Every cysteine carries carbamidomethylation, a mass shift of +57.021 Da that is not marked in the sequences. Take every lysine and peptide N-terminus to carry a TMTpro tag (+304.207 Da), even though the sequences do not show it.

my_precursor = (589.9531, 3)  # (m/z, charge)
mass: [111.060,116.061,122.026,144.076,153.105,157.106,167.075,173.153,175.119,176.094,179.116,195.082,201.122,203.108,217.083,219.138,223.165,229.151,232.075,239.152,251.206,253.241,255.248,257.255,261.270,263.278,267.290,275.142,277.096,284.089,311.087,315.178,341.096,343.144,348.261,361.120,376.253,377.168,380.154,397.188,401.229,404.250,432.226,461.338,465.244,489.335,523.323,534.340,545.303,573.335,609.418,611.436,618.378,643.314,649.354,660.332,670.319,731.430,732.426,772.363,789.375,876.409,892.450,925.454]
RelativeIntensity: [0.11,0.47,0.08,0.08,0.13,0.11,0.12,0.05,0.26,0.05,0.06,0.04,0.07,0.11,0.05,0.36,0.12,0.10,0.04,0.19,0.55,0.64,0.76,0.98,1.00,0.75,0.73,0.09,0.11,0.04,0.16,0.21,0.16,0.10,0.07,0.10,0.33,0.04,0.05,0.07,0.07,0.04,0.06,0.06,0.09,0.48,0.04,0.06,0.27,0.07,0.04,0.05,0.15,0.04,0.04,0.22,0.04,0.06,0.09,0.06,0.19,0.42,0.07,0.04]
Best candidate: ALENCSEDLQER
Confidence in the match: 99%
PTMs: only the fixed ones
Elemental formula: C65[13C]7H119N19[15N]2O28S
Monoisotopic mass: 1766.8430 Da
Intensity explained: 22%
Marked peaks: 489.335 (b2), 876.409 (y7), 376.253 (b1), 545.303 (y4), 175.119 (y1), 660.332 (y5), 789.375 (y6), 618.378 (b3), 732.426 (b4), 348.261 (a1), 892.450 (b5), 432.226 (y3), 461.338 (a2), 643.314 (y5-NH3)

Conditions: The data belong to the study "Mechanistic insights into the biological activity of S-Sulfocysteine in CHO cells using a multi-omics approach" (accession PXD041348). Sample organism: Cricetulus griseus. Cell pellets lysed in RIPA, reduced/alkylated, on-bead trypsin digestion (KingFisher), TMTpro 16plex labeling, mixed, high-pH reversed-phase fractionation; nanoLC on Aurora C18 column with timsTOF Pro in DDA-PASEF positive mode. Conditions of this sample: run type: fraction series; strain: CHO-K1 GS; material: cells; extract: tryptic peptides, high pH reversed-phase fraction; fraction: fraction 1. Peptides were generated by digestion with trypsin. MS instrument: timsTOF Pro.